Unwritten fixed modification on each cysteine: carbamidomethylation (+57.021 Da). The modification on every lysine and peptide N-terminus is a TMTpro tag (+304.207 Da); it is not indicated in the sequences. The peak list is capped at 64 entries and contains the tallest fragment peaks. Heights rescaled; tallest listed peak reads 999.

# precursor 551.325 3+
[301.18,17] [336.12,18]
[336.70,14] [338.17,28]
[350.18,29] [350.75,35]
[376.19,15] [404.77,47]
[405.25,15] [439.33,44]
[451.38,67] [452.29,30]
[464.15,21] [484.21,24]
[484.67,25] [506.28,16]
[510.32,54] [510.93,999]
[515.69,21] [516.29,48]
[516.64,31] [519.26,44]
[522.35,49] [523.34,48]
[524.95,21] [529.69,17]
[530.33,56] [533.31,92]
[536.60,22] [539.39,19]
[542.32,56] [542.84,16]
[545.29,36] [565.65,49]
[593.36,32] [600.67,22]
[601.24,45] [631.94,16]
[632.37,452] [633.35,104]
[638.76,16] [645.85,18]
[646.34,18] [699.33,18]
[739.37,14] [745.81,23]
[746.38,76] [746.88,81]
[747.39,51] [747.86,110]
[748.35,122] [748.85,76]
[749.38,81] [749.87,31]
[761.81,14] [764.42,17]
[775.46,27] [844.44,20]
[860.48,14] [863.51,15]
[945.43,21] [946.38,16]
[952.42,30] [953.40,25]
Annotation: 510.93: b4++ | 632.37: y6+ | 633.35: y6+ M+1 | 844.44: y8+
Top hit: AKPDPSATTR
Conf.: 99%
Mods: only the fixed ones | Share of listed intensity explained: 42% | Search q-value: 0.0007 | Protein: Putative membrane protein (KY5_4048, A0A291QC33) | Position in protein: 502-511 | Precursor neutral mass: 1650.953 Da

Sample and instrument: The sample material stems from Streptomyces formicae. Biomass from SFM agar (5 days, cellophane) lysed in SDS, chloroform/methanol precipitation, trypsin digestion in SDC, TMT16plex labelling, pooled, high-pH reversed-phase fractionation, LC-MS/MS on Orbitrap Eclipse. The sample was digested using trypsin. The instrument in this experiment was Orbitrap Eclipse; ions were fragmented by CID. Low-resolution MS/MS; allow 0.5 m/z on fragment masses.